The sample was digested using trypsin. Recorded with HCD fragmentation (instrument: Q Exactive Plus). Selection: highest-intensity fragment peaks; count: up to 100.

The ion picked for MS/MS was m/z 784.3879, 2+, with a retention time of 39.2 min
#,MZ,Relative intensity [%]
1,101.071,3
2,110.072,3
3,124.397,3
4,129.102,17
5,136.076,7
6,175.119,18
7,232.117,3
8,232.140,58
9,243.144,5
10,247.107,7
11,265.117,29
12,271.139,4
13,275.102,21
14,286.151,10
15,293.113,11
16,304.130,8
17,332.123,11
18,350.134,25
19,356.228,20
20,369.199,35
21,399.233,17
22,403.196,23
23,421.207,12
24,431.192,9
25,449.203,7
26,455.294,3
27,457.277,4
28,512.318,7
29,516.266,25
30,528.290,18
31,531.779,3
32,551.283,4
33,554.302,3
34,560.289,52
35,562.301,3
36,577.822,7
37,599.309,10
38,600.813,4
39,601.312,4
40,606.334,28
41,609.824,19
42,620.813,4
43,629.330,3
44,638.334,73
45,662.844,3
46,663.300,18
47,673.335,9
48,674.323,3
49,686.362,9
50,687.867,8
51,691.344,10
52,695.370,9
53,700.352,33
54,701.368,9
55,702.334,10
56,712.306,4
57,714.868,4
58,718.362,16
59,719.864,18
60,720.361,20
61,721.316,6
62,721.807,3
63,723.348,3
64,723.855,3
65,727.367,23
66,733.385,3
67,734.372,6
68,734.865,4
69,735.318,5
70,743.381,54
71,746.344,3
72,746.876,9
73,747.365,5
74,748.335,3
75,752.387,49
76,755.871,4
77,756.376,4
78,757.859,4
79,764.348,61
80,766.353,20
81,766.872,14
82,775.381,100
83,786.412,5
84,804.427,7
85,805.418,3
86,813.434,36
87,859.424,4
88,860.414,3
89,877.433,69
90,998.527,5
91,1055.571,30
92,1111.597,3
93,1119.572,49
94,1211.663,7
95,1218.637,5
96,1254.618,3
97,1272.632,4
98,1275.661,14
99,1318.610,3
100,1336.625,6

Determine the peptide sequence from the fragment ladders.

Neutral mass 1566.761 Da (precursor m/z 784.3879, 2+).

Beginning at water plus a proton (19.018), read the y ions from the C-terminus:
y1 175.119: +156.101 = R
y2 232.140: +57.021 = G
y3 369.199: +137.059 = H
y4 516.266: +147.067 = F
y5 663.300: +147.034 = M(+15.99)
y6 764.348: +101.048 = T
y7 877.433: +113.085 = L/I
y(n) 1119.572: +242.139 = possibly E + L/I, or K + N
y(n) 1218.637: +99.065 = V
y(n) 1275.661: +57.024 = G
Difference between MH+ and the last y ion: 292.11 = possibly E + Y

The b series goes from the N-terminus, and its starting value is a proton (1.007):
b2 293.113: +292.106 = possibly E + Y
b3 350.134: +57.021 = G
b4 449.203: +99.069 = V
b(n) 691.344: +242.141 = possibly E + L/I, or K + N
b(n) 804.427: +113.083 = L/I
b(n) 1336.625: +532.198 = residues not identified by this step
Between the last b ion and the whole peptide (MH+ - H2O): 213.13 = possibly G + R

The steps fix <gap 292.106>GV<gap 242.141>LTM(+15.99)FHGR, where a mass stands for residues that they leave open. Read L as L or I.

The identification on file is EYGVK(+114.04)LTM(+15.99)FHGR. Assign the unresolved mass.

292.106 Da is EY, whose residues add up to 292.106.
242.141 Da is K(+114.04), whose residues add up to 242.138.
Calculated mass 1566.761 Da; observed 1566.761 Da.

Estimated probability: 99%
Marked peaks:
110.072  imm H
136.076  imm Y
175.119  y1+
232.140  y2+
265.117  a2+
275.102  b2-H2O+
293.113  b2+
332.123  b3-H2O+
350.134  b3+
356.228  K(+114.04)L internal
369.199  y3+
399.233  GVK(+114.04) internal
421.207  a4+
431.192  b4-H2O+
449.203  b4+
455.294  VK(+114.04)L internal
457.277  K(+114.04)LT internal
512.318  GVK(+114.04)L internal
516.266  y4+
528.290  y8-CH4SO++
551.283  y8-H2O++
560.289  y8++
562.301  YGVK(+114.04) internal
577.822  y9-CH4SO++
600.813  y9-H2O++
601.312  y9-NH3++
606.334  y10-CH4SO++
609.824  y9++
629.330  y10-H2O++
638.334  y10++
663.300  y5+
673.335  b5-H2O+
687.867  y11-CH4SO++
691.344  b5+
700.352  y6-CH4SO+
719.864  y11++
720.361  y11++ isotope
746.344  y6-H2O+
752.387  precursor-CH4SO++
764.348  y6+
775.381  precursor-H2O++
786.412  b6-H2O+
804.427  b6+
813.434  y7-CH4SO+
859.424  y7-H2O+
860.414  y7-NH3+
877.433  y7+
1055.571  y8-CH4SO+
1119.572  y8+
1211.663  y10-CH4SO+
1218.637  y9+
1272.632  b10-CH4SO+
1275.661  y10+
1336.625  b10+